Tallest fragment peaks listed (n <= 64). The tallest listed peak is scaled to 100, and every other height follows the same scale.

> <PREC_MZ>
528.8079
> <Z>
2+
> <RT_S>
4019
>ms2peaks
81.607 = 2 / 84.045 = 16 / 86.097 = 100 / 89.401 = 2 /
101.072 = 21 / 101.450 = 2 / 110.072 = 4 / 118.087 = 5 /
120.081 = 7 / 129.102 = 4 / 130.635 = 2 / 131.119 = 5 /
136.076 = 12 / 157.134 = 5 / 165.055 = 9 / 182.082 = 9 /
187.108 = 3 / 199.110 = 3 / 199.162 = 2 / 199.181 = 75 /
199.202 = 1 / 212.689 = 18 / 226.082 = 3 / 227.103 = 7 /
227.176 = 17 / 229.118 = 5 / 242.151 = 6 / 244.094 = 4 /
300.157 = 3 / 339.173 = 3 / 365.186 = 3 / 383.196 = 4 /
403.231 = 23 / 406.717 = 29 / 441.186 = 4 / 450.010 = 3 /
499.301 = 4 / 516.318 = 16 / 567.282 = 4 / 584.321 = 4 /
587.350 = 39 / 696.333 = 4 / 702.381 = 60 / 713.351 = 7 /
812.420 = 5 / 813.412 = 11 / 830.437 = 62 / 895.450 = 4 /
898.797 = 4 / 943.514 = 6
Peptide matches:
* LLQDAIREV 0.99
PTMs: none | Formula: C46H81N13O15 | Calculated monoisotopic mass: 1055.5975 Da | Backbone bonds with an ion: 7 of 8 | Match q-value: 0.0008 | Protein match: Rho guanine nucleotide exchange factor 2 (ARHGEF2, Q92974) | Location: 654-662 | Taxon: Homo sapiens | Order not fixed by the main ion series: R7-E8
Explained peaks: y1+ 118.087 | y3+ 403.231 | y4+ 516.318 | y5+ 587.350 | y6+ 702.381 | y7+ 830.437 | y8+ 943.514 | b2+ 227.176 | y2-H2O+ 229.118 | y7-H2O+ 812.420 | y7-NH3+ 813.412 | y7-H2O++ 406.717 | a2+ 199.181 | internal LQ 242.151 | internal QD 244.094 | internal DAI 300.157 | immonium E-H2O 84.045 | immonium L/I 86.097 | immonium Q 101.072

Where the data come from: Sample species: Homo sapiens. The sample: extract: MHC class I immunoprecipitated peptides. Protease digestion: not performed. Which instrument? orbitrap.